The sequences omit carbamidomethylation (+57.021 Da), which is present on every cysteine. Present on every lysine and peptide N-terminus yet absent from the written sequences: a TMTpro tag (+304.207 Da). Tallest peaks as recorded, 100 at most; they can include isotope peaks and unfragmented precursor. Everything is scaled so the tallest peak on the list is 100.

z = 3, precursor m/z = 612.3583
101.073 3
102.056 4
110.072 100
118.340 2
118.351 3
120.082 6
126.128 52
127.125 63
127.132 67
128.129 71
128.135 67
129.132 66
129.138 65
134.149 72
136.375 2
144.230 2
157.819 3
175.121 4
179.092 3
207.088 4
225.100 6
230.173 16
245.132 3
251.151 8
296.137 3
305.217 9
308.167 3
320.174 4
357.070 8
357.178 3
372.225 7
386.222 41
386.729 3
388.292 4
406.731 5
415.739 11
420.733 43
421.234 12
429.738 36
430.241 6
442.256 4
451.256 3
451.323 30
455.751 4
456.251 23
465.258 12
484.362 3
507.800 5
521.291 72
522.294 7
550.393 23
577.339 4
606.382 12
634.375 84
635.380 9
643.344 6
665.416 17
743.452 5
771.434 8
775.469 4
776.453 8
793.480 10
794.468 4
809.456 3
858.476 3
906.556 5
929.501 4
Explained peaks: 110.07 [immonium H], 634.38 [b3], 134.15 [reporter ion], 521.29 [b2], 128.13 [reporter ion], 128.14 [reporter ion], 127.13 [reporter ion], 129.13 [reporter ion], 129.14 [reporter ion], 127.13 [reporter ion], 126.13 [reporter ion], 420.73 [b5-H2O++], 386.22 [b4++], 429.74 [b5++], 451.32 [y1], 550.39 [y2], 456.25 [b6-H2O++], 665.42 [y3], 465.26 [b6++], 606.38 [a3], 421.23 [b5-H2O++ isotope], 793.48 [y4], 305.22 [whole tag], 635.38 [b3 isotope], 776.45 [y4-NH3], 251.15 [int. LH], 771.43 [b4], 522.29 [b2 isotope], 643.34 [b9++], 430.24 [b5++ isotope], 225.10 [int. HS], 906.56 [y5], 207.09 [int. HS-H2O], 775.47 [y4-H2O], 929.50 [b6], 858.48 [b5], 296.14 [int. HSA], 101.07 [immonium Q], 357.18 [int. IQD]
ID: TDLHSAIQDVK
How sure: 0.99
Theoretical neutral mass: 1834.0446 Da
Precursor mass error: +4.6 ppm
Cleavages seen: 9 of 10
Protein match: Nesprin-1 (Syne1, Q6ZWR6)
Residues: 1905-1915
Residues the ladder does not order: T1-D2

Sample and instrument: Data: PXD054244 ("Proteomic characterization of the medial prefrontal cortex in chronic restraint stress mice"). The sample was obtained from Mus musculus. The sample: material: medial prefrontal cortex. Proteins were cut into peptides with trypsin. These spectra were measured on Orbitrap Fusion Lumos.